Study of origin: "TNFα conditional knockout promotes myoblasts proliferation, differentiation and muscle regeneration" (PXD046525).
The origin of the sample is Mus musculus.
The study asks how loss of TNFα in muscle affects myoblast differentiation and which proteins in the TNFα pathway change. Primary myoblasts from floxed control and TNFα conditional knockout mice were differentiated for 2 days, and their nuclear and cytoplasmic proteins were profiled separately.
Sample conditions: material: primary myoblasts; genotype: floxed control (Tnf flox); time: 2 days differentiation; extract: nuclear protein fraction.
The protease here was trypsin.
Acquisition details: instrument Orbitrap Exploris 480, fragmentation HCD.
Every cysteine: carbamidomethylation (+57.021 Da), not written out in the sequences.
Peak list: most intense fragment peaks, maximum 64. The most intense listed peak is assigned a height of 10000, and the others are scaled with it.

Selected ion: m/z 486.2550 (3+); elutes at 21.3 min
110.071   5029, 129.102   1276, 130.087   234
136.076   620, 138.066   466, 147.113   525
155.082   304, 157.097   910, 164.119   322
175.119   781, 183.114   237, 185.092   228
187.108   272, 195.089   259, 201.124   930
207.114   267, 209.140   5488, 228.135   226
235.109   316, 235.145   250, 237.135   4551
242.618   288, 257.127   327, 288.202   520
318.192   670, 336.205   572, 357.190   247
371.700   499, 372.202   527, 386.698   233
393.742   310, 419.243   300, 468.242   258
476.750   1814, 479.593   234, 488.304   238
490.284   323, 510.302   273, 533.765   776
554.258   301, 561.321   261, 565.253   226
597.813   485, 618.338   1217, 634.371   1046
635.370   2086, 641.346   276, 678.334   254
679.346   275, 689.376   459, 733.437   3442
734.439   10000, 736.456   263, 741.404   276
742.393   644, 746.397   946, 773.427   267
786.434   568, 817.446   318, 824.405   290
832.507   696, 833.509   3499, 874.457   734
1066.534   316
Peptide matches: {"VYKPGPEGPEDLR": "probable"}
Modifications: none | Formula: C65H101N17O21 | Monoisotopic mass: 1455.7358 Da | Precursor error: +5.1 ppm | Intensity explained: 7% | Protein match: Immunoglobulin-like and fibronectin type III domain-containing protein 1 (Igfn1, Q3KNY0) | Position in protein: 911-923 | Neutral mass: 1455.743 Da | Residues the ladder does not order: P4-D11
Peak identities:
136.076  immonium Y
175.119  y1
235.145  a2
288.202  y2
533.765  y10++
597.813  y11++
679.346  y12++
1066.534  y10
Apparently also in the isolation window: HVVFIAQR [z=2] - b2 237.135, b3 336.205, y5 634.371, y6 733.437, y7 832.507